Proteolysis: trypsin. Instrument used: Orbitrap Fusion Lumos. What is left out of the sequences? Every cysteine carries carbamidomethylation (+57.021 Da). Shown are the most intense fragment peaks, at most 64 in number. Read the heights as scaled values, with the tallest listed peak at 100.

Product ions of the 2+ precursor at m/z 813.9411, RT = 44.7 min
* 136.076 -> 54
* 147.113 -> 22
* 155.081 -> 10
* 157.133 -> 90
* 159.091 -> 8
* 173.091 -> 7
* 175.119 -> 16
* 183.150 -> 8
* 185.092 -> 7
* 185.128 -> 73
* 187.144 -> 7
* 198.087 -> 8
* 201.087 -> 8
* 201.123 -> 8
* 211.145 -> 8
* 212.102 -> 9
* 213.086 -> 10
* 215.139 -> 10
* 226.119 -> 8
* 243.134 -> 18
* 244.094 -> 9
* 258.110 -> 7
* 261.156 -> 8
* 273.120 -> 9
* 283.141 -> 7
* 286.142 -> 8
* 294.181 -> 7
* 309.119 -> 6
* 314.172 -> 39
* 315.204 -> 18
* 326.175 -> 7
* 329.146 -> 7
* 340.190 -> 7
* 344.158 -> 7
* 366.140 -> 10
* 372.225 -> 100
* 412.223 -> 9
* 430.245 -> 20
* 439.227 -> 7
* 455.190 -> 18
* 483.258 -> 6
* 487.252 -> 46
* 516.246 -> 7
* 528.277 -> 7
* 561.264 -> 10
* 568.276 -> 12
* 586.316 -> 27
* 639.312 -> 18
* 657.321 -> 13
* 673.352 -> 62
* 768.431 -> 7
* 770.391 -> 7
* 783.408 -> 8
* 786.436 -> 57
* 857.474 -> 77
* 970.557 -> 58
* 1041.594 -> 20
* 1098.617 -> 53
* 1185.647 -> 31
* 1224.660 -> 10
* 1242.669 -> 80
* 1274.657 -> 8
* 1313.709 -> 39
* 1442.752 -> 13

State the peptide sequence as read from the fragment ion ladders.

A neutral mass of 1625.868 Da follows from the precursor at m/z 813.9411 with charge 2+.

y-ion series, C-terminus onward, starting at 19.018 (water plus a proton):
y1 147.113: +128.095 = K
y3 315.204: +168.091 = a gap that could be A + P
y4 372.225: +57.021 = G
y5 487.252: +115.027 = D
y6 586.316: +99.064 = V
y7 673.352: +87.036 = S
y8 786.436: +113.084 = L/I
y9 857.474: +71.038 = A
y10 970.557: +113.083 = L/I
y11 1041.594: +71.037 = A
y12 1098.617: +57.023 = G
y13 1185.647: +87.030 = S
y14 1242.669: +57.022 = G
y15 1313.709: +71.040 = A
y16 1442.752: +129.043 = E
From the last y ion to the intact peptide (MH+): 184.12 = a gap that could be A + L/I

b series, N-terminal residue first, counted from a proton (1.007):
b2 185.128: +184.121 = a gap that could be A + L/I
b3 314.172: +129.044 = E
b(n) 657.321: +343.149 = a gap, not read here

Together the steps give <184.121>EAGSGALALSVDG<168.091>K, with each open stretch written as its mass. L stands for leucine or isoleucine, which have the same mass.

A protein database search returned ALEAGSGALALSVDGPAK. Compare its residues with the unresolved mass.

Gap 184.121 -> AL (184.121)
Gap 168.091 -> PA (168.090)
The whole peptide comes to 1625.862 Da, against 1625.868 measured.

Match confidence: 0.99
Ion assignments: 372.225: y4 | 157.133: a2 | 1242.669: y14 | 857.474: y9 | 185.128: b2 | 673.352: y7 | 970.557: y10 | 786.436: y8 | 1098.617: y12 | 487.252: y5 | 1313.709: y15 | 314.172: b3 | 1185.647: y13 | 586.316: y6 | 147.113: y1 | 1041.594: y11 | 639.312: b8-H2O | 315.204: y3 | 243.134: internal-LE | 1442.752: y16 | 657.321: b8 | 568.276: b7-H2O | 1224.660: y14-H2O | 215.139: internal-LE-CO | 155.081: internal-GP | 273.120: internal-AGSG | 201.087: internal-EA | 226.119: internal-GPA | 201.123: y2-NH3 | 768.431: y8-H2O | 173.091: internal-EA-CO | 258.110: internal-EAG